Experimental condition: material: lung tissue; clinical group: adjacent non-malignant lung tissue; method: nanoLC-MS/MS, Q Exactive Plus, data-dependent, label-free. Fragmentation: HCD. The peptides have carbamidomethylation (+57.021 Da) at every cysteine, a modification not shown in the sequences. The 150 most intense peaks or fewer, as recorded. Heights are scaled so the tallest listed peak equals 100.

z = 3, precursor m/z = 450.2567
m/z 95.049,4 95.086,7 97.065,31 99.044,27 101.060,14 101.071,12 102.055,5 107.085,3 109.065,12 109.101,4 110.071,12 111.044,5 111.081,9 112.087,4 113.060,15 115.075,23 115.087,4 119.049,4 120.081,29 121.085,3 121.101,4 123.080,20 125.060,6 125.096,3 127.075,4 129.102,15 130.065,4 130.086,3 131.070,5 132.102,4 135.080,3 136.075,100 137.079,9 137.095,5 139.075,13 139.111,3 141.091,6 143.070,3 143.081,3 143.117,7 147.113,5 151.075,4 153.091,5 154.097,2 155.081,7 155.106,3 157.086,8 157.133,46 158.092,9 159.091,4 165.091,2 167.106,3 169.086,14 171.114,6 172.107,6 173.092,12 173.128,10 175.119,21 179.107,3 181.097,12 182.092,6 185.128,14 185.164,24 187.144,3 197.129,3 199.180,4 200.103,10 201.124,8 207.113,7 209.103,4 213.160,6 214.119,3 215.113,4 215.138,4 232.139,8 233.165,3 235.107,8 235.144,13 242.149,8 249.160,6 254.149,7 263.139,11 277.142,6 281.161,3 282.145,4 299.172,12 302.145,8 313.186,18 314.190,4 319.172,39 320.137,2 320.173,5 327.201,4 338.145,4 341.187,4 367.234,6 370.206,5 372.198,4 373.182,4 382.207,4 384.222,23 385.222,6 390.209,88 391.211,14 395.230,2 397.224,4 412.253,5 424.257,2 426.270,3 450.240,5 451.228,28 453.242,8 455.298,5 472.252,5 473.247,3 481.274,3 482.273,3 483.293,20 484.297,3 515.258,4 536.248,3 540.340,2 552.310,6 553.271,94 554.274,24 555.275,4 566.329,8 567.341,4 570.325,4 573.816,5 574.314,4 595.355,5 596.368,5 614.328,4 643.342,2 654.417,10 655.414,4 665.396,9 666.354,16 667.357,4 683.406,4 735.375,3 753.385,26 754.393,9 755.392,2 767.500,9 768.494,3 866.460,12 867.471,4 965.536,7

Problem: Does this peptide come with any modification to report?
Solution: None.

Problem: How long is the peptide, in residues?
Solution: Residue count: 13.

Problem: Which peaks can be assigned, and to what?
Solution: 175.119 y(1) +R, 232.139 y(2) +G, 319.172 y(3) +S, 390.209 y(4) +A, 553.271 y(5) +Y, 277.142 y(5) 2+, 666.354 y(6) +L, 753.385 y(7) +S, 965.536 y(9) +VL, 185.128 b(2) +AI, 313.186 b(3) +Q, 384.222 b(4) +A, 483.293 b(5) +V, 596.368 b(6) +L, 683.406 b(7) +S, 158.092 y(1)-NH3, 215.113 y(2)-NH3, 302.145 y(3)-NH3, 372.198 y(4)-H2O, 373.182 y(4)-NH3, 536.248 y(5)-NH3, 735.375 y(7)-H2O, 573.816 y(11)-H2O 2+, 665.396 b(7)-H2O, 157.133 a(2), 455.298 a(5), 655.414 a(7), 143.117 internal-AV-CO, 171.114 internal-AV, 172.107 internal-QA-CO, 173.128 internal-LS-CO, 185.164 internal-VL-CO, 200.103 internal-QA, 201.124 internal-LS, 207.113 internal-YA-CO, 213.160 internal-VL, 235.107 internal-YA, 242.149 internal-IQ, 299.172 internal-QAV, 412.253 internal-IQAV, 101.071 immonium Q, 112.087 immonium R-NH3, 136.075 immonium Y, 137.079 immonium Y isotope, 314.190 b(3) isotope, 320.173 y(3) isotope, 385.222 b(4) isotope, 391.211 y(4) isotope, 484.297 b(5) isotope, 554.274 y(5) isotope, 555.275 y(5) 2nd isotope, 574.314 y(11)-H2O 2+ isotope, 667.357 y(6) isotope, 754.393 y(7) isotope, 755.392 y(7) 2nd isotope

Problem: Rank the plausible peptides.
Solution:
* AIQAVLSLYASGR, secure, 99%

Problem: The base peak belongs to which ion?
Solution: At m/z 136.075 the ion is immonium Y, which denotes the immonium ion of tyrosine.

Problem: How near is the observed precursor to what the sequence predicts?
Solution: The error is -2.1 ppm relative to the theoretical m/z of 450.2576.

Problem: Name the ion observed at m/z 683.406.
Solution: For m/z 683.406, the assignment is b(7): the first 7 residues (AIQAVLS), charge 1+.

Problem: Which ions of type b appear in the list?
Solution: b2, b3, b4, b5, b6 and b7.